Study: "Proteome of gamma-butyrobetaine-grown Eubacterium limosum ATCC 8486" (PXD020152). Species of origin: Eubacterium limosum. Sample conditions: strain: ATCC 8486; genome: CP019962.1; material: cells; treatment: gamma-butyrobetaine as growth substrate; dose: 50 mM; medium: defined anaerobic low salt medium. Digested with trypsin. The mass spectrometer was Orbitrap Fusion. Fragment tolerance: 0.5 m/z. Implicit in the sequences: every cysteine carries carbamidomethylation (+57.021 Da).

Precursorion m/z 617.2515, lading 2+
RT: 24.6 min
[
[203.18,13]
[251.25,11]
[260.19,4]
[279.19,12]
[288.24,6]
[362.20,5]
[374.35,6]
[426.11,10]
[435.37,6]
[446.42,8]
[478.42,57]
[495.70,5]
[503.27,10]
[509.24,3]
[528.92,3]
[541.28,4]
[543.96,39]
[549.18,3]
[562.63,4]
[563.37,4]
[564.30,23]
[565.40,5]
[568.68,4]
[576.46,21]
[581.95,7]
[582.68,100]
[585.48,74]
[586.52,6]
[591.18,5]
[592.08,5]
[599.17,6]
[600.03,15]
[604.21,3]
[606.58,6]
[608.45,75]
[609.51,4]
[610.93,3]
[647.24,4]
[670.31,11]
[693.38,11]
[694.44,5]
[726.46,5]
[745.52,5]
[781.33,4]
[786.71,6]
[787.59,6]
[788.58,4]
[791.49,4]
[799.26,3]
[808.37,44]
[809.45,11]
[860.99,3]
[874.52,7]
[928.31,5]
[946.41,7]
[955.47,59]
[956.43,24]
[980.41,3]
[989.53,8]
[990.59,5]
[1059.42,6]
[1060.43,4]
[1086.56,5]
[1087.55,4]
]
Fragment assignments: 251.25 is a2, 279.19 is b2, 288.24 is y2, 426.11 is b3, 435.37 is y3, 478.42 is y7 2+, 541.28 is b4, 543.96 is y8 2+, 564.30 is y4, 565.40 is y4 iso1, 608.45 is precursor-H2O 2+, 670.31 is b5, 693.38 is y5, 694.44 is y5 iso1, 781.33 is b6-H2O, 799.26 is b6, 808.37 is y6, 809.45 is y6 iso1, 928.31 is b7-H2O, 946.41 is b7, 955.47 is y7, 956.43 is y7 iso1, 1059.42 is b8, 1060.43 is b8 iso1, 1086.56 is y8, 1087.55 is y8 iso1
Candidate: FMM(+15.99)DEEM(+15.99)LR, probability 99%
Monoisotopic mass: 1232.4876 Da; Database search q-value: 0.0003; Residues whose order the peaks leave open: none